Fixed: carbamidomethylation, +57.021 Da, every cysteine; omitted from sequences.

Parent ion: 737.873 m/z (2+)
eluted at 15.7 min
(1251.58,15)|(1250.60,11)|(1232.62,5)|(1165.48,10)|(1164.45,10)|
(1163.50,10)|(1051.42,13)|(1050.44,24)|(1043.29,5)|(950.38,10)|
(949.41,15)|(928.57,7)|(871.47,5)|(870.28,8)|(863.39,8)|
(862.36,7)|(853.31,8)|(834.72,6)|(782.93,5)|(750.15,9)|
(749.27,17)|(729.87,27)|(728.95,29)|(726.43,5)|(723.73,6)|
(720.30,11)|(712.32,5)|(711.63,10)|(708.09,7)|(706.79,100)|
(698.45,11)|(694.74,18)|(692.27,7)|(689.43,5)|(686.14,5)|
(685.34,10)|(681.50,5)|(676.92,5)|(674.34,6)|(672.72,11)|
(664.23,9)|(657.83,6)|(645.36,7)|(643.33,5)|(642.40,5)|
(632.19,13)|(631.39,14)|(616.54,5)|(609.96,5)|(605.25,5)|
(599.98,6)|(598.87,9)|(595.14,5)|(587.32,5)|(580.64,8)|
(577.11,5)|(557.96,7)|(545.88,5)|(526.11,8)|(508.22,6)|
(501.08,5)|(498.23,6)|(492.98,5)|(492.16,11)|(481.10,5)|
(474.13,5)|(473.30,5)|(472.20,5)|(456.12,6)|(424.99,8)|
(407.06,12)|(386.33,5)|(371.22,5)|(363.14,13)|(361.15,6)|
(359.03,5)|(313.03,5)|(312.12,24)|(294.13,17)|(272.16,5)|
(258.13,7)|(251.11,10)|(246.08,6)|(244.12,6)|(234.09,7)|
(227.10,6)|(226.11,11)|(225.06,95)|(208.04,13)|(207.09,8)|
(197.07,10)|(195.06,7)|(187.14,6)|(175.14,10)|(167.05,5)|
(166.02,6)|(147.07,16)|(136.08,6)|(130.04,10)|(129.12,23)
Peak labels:
mz,ion
147.07,y1
363.14,y3
492.16,y4
605.25,y5
692.27,y6
749.27,y7
862.36,y8
949.41,y9
1050.44,y10
1163.50,y11
1250.60,y12
225.06,b2
312.12,b3
726.43,b7
129.12,y1-H2O
258.13,y2-H2O
474.13,y4-H2O
587.32,y5-H2O
674.34,y6-H2O
1232.62,y12-H2O
685.34,y13-H2O 2+
207.09,b2-H2O
208.04,b2-NH3
294.13,b3-H2O
508.22,b5-H2O
197.07,a2
498.23,a5
728.95,parent-H2O 2+
750.15,y7 isotope
950.38,y9 isotope
1051.42,y10 isotope
Candidate peptides:
1. SHSLTSIGSIESEK	99%
Modifications: none
Theoretical neutral mass: 1473.7311 Da
Cleavages seen: 11 of 13
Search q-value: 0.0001
Species: Drosophila melanogaster
Precursor neutral mass: 1473.731 Da
Order not shown by the fragments: S1-H2, S12-E13

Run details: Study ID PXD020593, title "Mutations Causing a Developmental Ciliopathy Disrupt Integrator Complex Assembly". The study's record names Drosophila melanogaster and Homo sapiens. Conditions of this sample: strain: S2. Protein digestion was performed with trypsin. Instrument for these spectra: Orbitrap Fusion. Fragments were measured at unit resolution, so match them within 0.5 m/z.